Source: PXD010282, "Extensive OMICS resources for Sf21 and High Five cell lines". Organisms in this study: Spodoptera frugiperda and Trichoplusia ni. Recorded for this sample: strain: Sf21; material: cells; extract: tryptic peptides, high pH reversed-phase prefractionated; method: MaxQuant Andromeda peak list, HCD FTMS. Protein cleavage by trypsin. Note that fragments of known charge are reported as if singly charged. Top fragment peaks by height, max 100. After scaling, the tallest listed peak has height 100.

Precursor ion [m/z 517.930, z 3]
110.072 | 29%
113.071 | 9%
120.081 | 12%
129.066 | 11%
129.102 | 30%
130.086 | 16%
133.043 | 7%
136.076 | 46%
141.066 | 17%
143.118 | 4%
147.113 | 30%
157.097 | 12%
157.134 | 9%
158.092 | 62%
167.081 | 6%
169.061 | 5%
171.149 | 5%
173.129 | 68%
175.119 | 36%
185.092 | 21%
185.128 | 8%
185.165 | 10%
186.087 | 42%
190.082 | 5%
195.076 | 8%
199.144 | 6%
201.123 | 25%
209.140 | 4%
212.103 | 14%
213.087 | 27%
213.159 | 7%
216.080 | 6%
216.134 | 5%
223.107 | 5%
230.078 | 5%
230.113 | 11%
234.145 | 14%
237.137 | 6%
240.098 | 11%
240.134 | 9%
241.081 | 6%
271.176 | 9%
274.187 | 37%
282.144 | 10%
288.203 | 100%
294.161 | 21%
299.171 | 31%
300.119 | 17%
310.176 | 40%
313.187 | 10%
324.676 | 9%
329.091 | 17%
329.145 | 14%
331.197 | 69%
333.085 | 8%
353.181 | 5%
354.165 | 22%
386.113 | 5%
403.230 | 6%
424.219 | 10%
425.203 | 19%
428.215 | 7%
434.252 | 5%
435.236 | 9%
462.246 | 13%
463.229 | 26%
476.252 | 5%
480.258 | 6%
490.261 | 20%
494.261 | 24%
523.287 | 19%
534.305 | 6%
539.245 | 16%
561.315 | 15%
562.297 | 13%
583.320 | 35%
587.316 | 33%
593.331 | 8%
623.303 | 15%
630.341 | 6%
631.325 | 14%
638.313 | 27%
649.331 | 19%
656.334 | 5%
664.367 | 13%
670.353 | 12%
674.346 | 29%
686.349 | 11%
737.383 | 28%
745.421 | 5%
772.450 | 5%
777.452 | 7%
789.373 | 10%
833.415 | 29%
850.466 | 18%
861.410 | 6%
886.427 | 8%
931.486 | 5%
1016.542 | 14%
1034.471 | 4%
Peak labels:
- immonium H, 110.072
- y1-NH3, 158.092
- y1, 175.119
- b2-H2O, 212.103
- b2-NH3, 213.087
- b2, 230.113
- y2-NH3, 271.176
- y2, 288.203
- y5 2+, 294.161
- int SPD, 300.119
- b6-H2O 2+, 324.676
- y3, 403.230
- b4-H2O, 462.246
- b4-NH3, 463.229
- b4, 480.258
- y4, 490.261
- b5-H2O, 561.315
- b5-NH3, 562.297
- y5, 587.316
- b6-NH3, 649.331
- y6-H2O, 656.334
- y6, 674.346
- y7, 789.373
- b8-NH3, 861.410
- y8, 886.427
Top candidate: QTIHVSPDSPSDLR - 99%
Theoretical neutral mass: 1550.7689 Da | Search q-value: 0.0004 | Observed mass: 1550.768 Da